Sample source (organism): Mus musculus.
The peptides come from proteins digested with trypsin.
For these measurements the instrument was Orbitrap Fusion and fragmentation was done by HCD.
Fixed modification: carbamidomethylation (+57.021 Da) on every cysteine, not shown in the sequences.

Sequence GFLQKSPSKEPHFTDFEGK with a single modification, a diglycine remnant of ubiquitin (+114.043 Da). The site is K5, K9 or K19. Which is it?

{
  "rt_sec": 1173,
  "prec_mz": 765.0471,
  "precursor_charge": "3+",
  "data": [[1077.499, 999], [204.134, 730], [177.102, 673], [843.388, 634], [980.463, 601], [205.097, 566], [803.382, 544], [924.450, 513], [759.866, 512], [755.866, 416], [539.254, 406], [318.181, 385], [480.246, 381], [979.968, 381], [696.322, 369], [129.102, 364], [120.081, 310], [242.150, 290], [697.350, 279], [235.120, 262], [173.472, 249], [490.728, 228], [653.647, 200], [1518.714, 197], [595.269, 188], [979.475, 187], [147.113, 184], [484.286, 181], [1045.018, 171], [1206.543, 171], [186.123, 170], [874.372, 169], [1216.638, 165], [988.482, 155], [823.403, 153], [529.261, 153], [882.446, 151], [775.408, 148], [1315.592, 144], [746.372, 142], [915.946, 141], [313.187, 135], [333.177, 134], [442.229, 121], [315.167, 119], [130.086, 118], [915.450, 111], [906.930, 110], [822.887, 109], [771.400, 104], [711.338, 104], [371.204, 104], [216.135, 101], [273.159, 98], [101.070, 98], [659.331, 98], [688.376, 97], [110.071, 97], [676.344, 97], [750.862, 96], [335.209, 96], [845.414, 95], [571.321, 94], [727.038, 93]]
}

Result: site K5, GFLQK[+114.0429]SPSKEPHFTDFEGK. On the basis of y13++ at 759.866, b6 at 775.408 and y14++ at 803.382, the site that fits is K5, not K9. Fits K5, not K19: y2 at 204.134, y7 at 843.388 and y9 at 1077.499.

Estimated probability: 99%
Fragment matches:
101.070	imm Q
110.071	imm H
120.081	imm F
129.102	y1-H2O
130.086	y1-NH3
147.113	y1
177.102	a2
186.123	y2-H2O
204.134	y2
205.097	b2
216.135	internal SK
235.120	internal PH
242.150	internal LQ
313.187	internal PSK
315.167	y3-H2O
318.181	b3
333.177	y3
371.204	internal QK[+114.0429]
442.229	internal PSKE
480.246	y4
484.286	internal LQK[+114.0429]
490.728	y8++
539.254	y9++
571.321	internal LQK[+114.0429]S
595.269	y5
676.344	internal PSKEPH
688.376	b5
696.322	y6
711.338	y12++
750.862	y13-H2O++
759.866	y13++
775.408	b6
803.382	y14++
843.388	y7
915.450	y15-H2O++
915.946	y15-NH3++
924.450	y15++
979.475	y16-H2O++
979.968	y16-NH3++
980.463	y16-NH3++ isotope
988.482	y16++
1045.018	y17++
1077.499	y9
1206.543	y10
1216.638	b10
1518.714	y13